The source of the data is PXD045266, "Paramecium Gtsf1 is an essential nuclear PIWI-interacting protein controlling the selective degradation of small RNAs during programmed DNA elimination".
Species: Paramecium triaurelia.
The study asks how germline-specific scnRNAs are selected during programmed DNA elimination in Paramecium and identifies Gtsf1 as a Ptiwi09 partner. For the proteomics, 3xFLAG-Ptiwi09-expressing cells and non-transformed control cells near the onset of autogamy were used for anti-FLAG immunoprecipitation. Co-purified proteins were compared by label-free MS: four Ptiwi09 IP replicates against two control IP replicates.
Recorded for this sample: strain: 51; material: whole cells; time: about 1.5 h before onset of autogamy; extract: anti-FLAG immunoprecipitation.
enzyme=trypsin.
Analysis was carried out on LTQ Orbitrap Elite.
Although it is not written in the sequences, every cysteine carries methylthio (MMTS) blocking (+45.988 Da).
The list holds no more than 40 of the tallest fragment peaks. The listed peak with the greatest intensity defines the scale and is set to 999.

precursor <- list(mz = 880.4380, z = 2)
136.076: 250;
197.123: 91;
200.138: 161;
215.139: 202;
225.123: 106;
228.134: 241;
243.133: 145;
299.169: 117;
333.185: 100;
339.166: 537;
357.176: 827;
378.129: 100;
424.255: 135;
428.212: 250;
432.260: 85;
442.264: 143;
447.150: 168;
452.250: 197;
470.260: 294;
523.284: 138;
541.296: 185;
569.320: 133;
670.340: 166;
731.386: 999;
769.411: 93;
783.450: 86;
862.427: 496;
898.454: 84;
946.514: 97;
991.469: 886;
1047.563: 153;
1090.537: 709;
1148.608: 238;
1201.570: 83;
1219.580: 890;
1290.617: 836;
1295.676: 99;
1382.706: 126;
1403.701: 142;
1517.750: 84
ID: EINLAEVEMPGLMSAR
Confidence: secure
Mods: none | Monoisotopic mass: 1758.8644 Da | Precursor error: -1.7 ppm | Backbone bonds with an ion: 9 of 15 | Measured neutral mass: 1758.861 Da
Fragment ions: 731.386 y7, 1219.580 y11, 991.469 y9, 1290.617 y12, 357.176 b3, 1090.537 y10, 339.166 b3-H2O, 862.427 y8, 470.260 b4, 428.212 internal NLAE, 228.134 internal IN, 215.139 a2, 452.250 b4-H2O, 541.296 b5, 670.340 b6, 200.138 internal IN-CO, 243.133 b2, 442.264 a4, 1403.701 y13, 523.284 b5-H2O, 299.169 internal NLA, 225.123 b2-H2O, 333.185 y3, 769.411 b7, 898.454 b8, 1517.750 y14, 1201.570 y11-H2O